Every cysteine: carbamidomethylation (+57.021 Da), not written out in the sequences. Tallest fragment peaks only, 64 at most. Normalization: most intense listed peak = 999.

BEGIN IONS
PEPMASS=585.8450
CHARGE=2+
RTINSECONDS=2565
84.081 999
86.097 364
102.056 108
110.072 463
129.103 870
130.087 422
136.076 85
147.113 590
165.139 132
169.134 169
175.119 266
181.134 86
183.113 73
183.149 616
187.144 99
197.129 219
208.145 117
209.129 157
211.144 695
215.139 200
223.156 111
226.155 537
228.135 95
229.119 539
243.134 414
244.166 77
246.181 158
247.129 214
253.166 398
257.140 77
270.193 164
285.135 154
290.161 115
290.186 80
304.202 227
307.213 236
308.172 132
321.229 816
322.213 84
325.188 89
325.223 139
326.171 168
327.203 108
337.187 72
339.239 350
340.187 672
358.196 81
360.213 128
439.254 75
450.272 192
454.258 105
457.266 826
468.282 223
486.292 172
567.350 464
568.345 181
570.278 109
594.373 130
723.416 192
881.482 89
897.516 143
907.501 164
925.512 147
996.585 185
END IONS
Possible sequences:
- IRPINETTVK (confidence 0.99)
Formula: C51H91N15O16; Theoretical neutral mass: 1169.6768 Da; Error: -1.2 ppm; Protein: Putative acetyltransferase SAV1054 (SAV1054, P0A0M6); Protein positions: 58-67; Organism: Staphylococcus aureus
Ion assignments:
  147.113 y1
  246.181 y2
  270.193 b2
  594.373 b5
  723.416 b6
  925.512 b8
  129.103 y1-H2O
  130.087 y1-NH3
  253.166 b2-NH3
  907.501 b8-H2O
  454.258 b8-H2O++
  897.516 a8
  84.081 immonium K-NH3
  86.097 immonium L/I
  102.056 immonium E

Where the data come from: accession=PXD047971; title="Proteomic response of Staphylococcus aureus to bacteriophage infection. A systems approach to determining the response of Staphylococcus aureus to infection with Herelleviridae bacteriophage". The sample under study is from Staphylococcus aureus. Experimental condition: strain: SA191REV (sequence type 239); material: cells; medium: LB. Cleavage enzyme: trypsin. What were the spectra measured on? Q Exactive HF.